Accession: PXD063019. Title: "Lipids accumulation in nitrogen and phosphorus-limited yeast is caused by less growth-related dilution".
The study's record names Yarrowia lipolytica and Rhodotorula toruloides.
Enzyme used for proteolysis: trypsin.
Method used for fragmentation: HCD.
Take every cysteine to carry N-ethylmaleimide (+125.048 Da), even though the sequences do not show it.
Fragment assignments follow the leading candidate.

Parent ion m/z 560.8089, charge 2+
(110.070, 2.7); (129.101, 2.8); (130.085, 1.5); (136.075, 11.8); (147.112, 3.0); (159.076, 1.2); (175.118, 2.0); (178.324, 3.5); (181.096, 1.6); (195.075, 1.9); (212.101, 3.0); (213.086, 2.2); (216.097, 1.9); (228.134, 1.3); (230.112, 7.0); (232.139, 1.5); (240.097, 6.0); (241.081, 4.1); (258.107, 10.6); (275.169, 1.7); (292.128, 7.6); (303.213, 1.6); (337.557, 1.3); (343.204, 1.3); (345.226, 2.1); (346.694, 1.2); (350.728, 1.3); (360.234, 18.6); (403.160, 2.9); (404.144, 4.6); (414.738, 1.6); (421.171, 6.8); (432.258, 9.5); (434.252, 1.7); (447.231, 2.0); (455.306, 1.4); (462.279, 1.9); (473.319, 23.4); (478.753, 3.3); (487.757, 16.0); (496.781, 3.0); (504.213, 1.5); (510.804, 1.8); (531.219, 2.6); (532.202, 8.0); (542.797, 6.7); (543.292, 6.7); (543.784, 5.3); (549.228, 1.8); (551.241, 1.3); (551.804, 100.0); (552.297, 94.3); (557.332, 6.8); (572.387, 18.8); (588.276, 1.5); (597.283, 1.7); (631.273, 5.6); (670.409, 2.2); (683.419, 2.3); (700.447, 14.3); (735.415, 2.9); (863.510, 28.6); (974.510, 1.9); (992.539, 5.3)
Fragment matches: 147.112 [y1 +K], 303.213 [y2 +R], 360.234 [y3 +G], 473.319 [y4 +I], 572.387 [y5 +V], 700.447 [y6 +Q], 350.728 [y6^2], 863.510 [y7 +Y], 432.258 [y7^2], 992.539 [y8 +E], 496.781 [y8^2], 258.107 [b2 +QE], 421.171 [b3 +Y], 549.228 [b4 +Q], 974.510 [b8], 487.757 [b8^2], 129.101 [y1-H2O], 130.085 [y1-NH3], 343.204 [y3-NH3], 455.306 [y4-H2O], 683.419 [y6-NH3], 240.097 [b2-H2O], 241.081 [b2-NH3], 403.160 [b3-H2O], 404.144 [b3-NH3], 531.219 [b4-H2O], 532.202 [b4-NH3], 631.273 [b5-NH3], 478.753 [b8-H2O^2], 230.112 [a2], 551.804 [precursor-H2O^2], 552.297 [precursor-NH3^2], 228.134 [int QV], 292.128 [int YQ], 136.075 [imm. Y]
Top hit: QEYQVIGRK (confident)
PTMs: none; Monoisotopic mass: 1119.6037 Da; Precursor error: -0.4 ppm; Intensity explained: 86%; Cleavages seen: 8 of 8; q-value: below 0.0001; Termini: one end was not made by the enzyme